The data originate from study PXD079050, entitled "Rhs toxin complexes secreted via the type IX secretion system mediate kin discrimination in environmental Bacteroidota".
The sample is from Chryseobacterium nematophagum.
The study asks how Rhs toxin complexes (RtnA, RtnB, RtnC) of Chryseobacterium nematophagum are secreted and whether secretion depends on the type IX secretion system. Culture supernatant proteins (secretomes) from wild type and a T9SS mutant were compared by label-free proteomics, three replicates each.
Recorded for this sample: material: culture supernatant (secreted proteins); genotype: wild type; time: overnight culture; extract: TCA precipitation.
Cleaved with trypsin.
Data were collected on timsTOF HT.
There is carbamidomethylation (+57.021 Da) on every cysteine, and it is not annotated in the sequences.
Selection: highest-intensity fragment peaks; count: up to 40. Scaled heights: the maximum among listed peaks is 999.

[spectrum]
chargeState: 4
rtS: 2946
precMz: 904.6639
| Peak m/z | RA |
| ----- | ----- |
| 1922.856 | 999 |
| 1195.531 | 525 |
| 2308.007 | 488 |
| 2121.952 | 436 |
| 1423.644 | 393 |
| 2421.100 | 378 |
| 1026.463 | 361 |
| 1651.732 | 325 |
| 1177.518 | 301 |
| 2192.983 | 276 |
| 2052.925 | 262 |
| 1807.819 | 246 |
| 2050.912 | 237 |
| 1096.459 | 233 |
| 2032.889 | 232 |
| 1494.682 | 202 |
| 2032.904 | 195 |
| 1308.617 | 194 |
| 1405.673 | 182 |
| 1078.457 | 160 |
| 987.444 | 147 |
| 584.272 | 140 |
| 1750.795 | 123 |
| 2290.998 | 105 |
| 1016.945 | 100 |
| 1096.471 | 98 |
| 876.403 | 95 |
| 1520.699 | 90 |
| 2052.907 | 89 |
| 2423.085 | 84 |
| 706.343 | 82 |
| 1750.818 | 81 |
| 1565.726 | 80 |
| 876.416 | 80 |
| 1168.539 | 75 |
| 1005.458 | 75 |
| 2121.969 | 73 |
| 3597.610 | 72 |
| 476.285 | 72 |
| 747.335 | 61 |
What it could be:
1) DDLSKFECTVIDAAQN[Deamidated]GVMDSSSRPNADDSTLR [65%]
2) DDLSKFECTVIDAAQ[Deamidated]NGVMDSSSRPNADDSTLR [5%]
3) none of these [30%]
Precursor neutral mass: 3614.626 Da
Labelled peaks (top candidate): 1922.856 is y18, 1195.531 is b10, 2308.007 is y22, 2121.952 is y20, 1423.644 is b12, 2421.100 is y23, 1651.732 is y15, 1177.518 is b10-H2O, 2192.983 is y21, 1807.819 is y17, 2050.912 is y19, 1096.459 is b9, 1494.682 is b13, 2032.904 is y19-H2O, 1308.617 is b11, 1405.673 is y13, 1078.457 is b9-H2O, 584.272 is y16+++, 1750.795 is y16, 2290.998 is y22-NH3, 1016.945 is y19-H2O++, 1520.699 is y14, 706.343 is b6, 1565.726 is b14, 476.285 is y4